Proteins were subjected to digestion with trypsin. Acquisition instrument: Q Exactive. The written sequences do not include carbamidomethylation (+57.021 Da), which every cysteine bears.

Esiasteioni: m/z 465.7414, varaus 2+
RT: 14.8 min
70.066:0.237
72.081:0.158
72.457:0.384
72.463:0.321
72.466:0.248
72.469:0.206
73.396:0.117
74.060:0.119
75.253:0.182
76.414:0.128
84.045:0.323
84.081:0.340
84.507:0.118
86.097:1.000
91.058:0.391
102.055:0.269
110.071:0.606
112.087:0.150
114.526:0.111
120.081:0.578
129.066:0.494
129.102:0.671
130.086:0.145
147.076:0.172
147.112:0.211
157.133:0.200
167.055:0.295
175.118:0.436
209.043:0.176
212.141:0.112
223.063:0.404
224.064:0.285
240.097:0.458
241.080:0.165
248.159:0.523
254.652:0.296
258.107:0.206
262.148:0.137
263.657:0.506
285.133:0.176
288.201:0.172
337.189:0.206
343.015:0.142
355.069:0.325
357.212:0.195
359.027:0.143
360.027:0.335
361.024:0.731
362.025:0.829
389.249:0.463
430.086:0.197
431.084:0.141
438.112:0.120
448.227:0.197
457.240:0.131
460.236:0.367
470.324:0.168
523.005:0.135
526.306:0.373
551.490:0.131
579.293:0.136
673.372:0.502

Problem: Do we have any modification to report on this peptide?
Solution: No reportable modification.

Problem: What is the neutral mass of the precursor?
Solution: From (m/z − 1.00728) × 2 we get 929.468 Da.

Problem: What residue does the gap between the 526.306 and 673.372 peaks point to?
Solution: Spacing 147.066 -> phenylalanine (F), residue mass 147.068.

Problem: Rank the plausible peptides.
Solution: EQFHTLR
Estimated confidence: 0.99
Also possible: none

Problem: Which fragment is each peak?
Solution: {"imm. T": 74.060, "imm. E-H2O": 84.045, "imm. L/I": 86.097, "a1+": 102.055, "imm. H": 110.071, "imm. R-NH3": 112.087, "imm. F": 120.081, "y1+": 175.118, "b2-H2O+": 240.097, "b2-NH3+": 241.080, "y4-H2O++": 254.652, "b2+": 258.107, "y4++": 263.657, "y2+": 288.201, "y5++": 337.189, "y3+": 389.249, "y4+": 526.306, "y5+": 673.372}

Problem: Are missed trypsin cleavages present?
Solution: No missed sites.